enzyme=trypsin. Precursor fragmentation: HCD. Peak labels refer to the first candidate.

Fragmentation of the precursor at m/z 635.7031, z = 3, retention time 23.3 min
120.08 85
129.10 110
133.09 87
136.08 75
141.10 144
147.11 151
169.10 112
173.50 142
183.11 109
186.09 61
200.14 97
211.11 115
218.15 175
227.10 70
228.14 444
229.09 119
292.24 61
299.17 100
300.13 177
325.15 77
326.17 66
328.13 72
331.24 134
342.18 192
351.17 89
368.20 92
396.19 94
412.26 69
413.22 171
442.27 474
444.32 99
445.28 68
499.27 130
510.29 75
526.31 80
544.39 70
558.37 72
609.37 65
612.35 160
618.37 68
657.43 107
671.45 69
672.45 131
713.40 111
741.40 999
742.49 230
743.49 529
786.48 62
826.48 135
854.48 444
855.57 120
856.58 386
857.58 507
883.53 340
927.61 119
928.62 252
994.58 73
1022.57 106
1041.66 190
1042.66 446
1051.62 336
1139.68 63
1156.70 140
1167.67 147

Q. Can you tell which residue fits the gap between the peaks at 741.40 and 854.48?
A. The gap is 113.08, which matches leucine or isoleucine (L/I), residue mass 113.08.

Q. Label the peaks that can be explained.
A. 129.10: y1-18; 147.11: y1; 299.17: int. AVQ; 326.17: int. PEV; 412.26: int. LAVQ; 442.27: y8^2; 445.28: y4; 499.27: b5; 510.29: int. PEVLA; 526.31: y10^2; 558.37: y5; 609.37: int. PEVLAV; 612.35: b6; 657.43: y6; 713.40: a7; 741.40: b7; 786.48: y7; 826.48: a8; 854.48: b8; 883.53: y8; 994.58: a10; 1022.57: b10; 1051.62: y10

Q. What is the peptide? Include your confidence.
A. RGDLGIEIPAPEVLAVQK (very strong, 99%)